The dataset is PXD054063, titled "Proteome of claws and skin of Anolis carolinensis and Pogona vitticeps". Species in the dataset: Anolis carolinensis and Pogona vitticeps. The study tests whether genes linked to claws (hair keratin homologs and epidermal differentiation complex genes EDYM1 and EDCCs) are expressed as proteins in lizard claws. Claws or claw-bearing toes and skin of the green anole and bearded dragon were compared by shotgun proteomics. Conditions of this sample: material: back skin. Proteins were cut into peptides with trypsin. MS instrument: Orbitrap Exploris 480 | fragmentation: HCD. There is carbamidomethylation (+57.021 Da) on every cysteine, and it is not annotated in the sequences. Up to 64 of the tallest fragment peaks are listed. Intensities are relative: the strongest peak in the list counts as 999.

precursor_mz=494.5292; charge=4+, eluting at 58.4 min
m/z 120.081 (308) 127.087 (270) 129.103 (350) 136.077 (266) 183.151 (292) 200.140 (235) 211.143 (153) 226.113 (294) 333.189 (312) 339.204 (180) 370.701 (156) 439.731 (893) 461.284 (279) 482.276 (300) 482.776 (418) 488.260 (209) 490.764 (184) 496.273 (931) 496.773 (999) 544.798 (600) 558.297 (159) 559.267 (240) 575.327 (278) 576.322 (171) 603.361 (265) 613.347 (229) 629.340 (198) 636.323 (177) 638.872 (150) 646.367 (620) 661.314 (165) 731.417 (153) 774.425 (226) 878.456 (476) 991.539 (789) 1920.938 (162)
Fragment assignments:
333.189: y3
575.327: y5
646.367: y6
774.425: y7
878.456: b8
439.731: b8++
991.539: b9
496.273: b9++
544.798: b10++
558.297: y5-NH3
629.340: y6-NH3
183.151: int IP-CO
211.143: int IP
339.204: int PIQ
496.773: b9++ 13C
Plausible peptides:
1) GHDLRIDAIPIQAAK(+43.01)ASR (confidence 0.35)
Observed mass: 1974.088 Da